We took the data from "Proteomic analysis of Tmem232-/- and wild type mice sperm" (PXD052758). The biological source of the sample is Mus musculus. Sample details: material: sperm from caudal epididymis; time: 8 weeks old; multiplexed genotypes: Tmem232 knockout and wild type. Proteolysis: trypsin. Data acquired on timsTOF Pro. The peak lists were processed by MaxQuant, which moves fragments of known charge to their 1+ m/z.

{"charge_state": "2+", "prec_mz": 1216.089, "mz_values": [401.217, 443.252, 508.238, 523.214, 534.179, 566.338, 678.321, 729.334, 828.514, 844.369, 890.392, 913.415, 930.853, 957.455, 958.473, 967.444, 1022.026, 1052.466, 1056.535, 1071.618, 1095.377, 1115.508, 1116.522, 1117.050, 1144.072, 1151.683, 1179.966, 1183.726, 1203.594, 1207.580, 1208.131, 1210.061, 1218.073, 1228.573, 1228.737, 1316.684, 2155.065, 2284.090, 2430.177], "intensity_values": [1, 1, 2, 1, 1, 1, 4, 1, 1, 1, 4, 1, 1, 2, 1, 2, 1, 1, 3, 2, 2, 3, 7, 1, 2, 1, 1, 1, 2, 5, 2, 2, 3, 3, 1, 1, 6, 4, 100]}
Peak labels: {"y5": 678.321, "y7": 890.392, "y9": 1115.508, "y10": 1228.573, "y19(2+)": 1116.522, "b7": 729.334, "b8": 844.369, "b9": 957.455, "b10": 1056.535, "b11": 1203.594, "b12": 1316.684, "b19": 2155.065, "b20": 2284.090, "parent-17(2+)": 1207.580}
Match: AQGLTEEDIVFLPQPDKC(cam)IQ(deam)E
Confidence: 95%
PTMs: carbamidomethylation on C18 and deamidation on Q20
Calculated monoisotopic mass: 2430.1625 Da
Intensity explained: 25%
Bond coverage: 11 of 20
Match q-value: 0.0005
Organism: Mus musculus
Residues the ladder does not order: A1-Q2, G3-E7, P13-Q14, P15-D16, K17-I19